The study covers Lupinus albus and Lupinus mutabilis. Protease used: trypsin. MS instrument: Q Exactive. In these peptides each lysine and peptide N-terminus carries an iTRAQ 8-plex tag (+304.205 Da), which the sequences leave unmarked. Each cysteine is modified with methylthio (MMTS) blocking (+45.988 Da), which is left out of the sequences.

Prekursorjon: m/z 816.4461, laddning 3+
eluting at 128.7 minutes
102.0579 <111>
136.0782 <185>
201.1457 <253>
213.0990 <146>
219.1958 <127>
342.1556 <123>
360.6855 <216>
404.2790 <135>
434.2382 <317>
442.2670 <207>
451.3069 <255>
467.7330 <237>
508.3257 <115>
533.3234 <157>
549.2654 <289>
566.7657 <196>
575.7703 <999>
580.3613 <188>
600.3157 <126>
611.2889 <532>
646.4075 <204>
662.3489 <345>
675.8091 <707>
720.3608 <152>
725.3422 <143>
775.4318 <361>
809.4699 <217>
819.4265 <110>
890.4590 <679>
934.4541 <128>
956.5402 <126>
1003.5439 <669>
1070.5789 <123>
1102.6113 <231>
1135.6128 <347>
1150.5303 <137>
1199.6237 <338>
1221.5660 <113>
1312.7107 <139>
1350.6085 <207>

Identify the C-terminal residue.
K, that is, lysine.

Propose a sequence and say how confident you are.
VEIYFNEIPDETIEK (99%)

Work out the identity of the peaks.
404.2790: b1, 533.3234: b2, 580.3613: y2, 646.4075: b3, 809.4699: b4, 956.5402: b5, 1070.5789: b6, 1135.6128: y7, 1199.6237: b7, 1312.7107: b8

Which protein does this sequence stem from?
Putative inosine triphosphate pyrophosphatase (Lalb_Chr22g0354731, A0A6A4NG13, Lupinus albus), residues 166 to 180.

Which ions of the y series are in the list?
y2 and y7.